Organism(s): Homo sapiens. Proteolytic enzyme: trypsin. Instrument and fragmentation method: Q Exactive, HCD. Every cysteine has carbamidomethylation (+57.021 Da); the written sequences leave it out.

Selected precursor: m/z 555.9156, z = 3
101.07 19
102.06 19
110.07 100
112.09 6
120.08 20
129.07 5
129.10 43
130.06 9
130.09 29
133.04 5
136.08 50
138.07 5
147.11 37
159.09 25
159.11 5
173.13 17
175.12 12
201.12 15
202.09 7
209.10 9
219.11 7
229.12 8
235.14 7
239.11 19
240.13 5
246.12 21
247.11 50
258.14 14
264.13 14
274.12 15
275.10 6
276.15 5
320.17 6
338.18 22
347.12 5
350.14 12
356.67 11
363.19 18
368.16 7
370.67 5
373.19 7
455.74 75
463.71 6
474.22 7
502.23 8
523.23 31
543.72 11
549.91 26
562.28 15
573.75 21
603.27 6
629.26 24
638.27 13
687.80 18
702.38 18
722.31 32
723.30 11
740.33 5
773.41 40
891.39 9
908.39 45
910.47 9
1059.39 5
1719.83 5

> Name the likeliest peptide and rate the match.
QYVETHWCAQSEK, confident, 99%

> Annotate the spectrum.
m/z 101.07: a_1
m/z 102.06: Imm-E
m/z 110.07: Imm-H
m/z 129.10: y_1-H2O
m/z 130.09: y_1-NH3
m/z 133.04: Imm-C(cam)
m/z 136.08: Imm-Y
m/z 147.11: y_1
m/z 159.09: Imm-W
m/z 201.12: internal VE-CO
m/z 229.12: internal VE
m/z 239.11: internal TH
m/z 246.12: y_4²⁺
m/z 258.14: y_2-H2O
m/z 264.13: a_2
m/z 274.12: b_2-H2O
m/z 275.10: b_2-NH3
m/z 276.15: y_2
m/z 347.12: internal WC
m/z 350.14: internal ETH-H2O
m/z 363.19: y_3
m/z 368.16: internal ETH
m/z 370.67: b_6-H2O²⁺
m/z 373.19: b_3-H2O
m/z 463.71: b_7-H2O²⁺
m/z 474.22: y_4-NH3
m/z 502.23: b_4-H2O
m/z 523.23: y_8²⁺
m/z 543.72: b_8-H2O²⁺
m/z 549.91: precursor-H2O³⁺
m/z 562.28: y_5
m/z 573.75: y_9²⁺
m/z 603.27: b_5-H2O
m/z 629.26: y_10-H2O²⁺
m/z 638.27: y_10²⁺
m/z 722.31: y_6
m/z 740.33: b_6-H2O
m/z 908.39: y_7

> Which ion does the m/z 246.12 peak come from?
m/z 246.12 is assigned as y_4²⁺, that is, the last 4 residues (QSEK), charge 2+.

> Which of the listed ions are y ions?
y1, y2, y3, y4, y5, y6, y7, y8, y9 and y10.